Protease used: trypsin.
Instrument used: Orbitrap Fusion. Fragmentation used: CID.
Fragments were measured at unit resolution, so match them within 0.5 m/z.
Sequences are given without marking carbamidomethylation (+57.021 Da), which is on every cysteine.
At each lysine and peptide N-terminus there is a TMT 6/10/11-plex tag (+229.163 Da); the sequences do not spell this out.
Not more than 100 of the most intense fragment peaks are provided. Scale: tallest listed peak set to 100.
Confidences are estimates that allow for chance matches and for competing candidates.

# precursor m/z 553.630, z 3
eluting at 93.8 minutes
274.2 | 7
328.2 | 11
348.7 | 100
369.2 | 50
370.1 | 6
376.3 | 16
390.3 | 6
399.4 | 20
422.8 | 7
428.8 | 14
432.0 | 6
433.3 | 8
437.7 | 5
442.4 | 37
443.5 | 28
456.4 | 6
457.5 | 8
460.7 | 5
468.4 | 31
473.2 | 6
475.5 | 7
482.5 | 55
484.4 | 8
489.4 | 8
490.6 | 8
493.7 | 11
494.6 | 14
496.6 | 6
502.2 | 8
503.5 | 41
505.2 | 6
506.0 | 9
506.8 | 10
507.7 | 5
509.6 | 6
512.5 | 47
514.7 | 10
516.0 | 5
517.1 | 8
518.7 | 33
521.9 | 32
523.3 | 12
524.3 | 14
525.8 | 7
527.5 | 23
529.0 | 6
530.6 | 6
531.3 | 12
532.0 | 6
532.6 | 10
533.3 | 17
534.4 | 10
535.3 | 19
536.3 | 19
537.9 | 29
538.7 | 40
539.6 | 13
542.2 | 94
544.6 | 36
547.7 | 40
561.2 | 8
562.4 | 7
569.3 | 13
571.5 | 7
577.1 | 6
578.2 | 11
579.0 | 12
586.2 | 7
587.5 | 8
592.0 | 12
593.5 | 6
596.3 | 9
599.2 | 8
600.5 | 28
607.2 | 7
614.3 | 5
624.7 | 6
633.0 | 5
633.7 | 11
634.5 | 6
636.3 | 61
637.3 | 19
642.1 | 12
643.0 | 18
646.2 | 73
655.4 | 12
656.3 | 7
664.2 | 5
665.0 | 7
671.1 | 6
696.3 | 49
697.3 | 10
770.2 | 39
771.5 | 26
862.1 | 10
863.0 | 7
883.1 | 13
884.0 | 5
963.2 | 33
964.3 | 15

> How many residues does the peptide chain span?
Peptide length = 13 residues.

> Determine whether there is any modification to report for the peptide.
No modification to report.

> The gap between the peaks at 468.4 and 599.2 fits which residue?
Observed 130.8, residue mass 131.0, matched to methionine (M).

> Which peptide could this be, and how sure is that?
  TGTFPETPMVPPR (confidence 99%)

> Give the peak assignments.
348.7 = y6++, 646.2 = b10++, 636.3 = b4 or y11++, 482.5 = b7++, 369.2 = y3, 696.3 = y6, 512.5 = y9++, 547.7 = precursor-H2O+++, 521.9 = b8-H2O++, 468.4 = y4, 399.4 = y7++, 697.3 = y6 iso1, 596.3 = b9++, 489.4 = b3, 599.2 = y5, 665.0 = y12++

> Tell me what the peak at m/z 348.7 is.
The m/z 348.7 peak is y6++, meaning the last 6 residues (PMVPPR), charge 2+.

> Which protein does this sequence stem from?
1-acyl-sn-glycerol-3-phosphate acyltransferase delta (AGPAT4, Q9NRZ5), residues 291 to 303.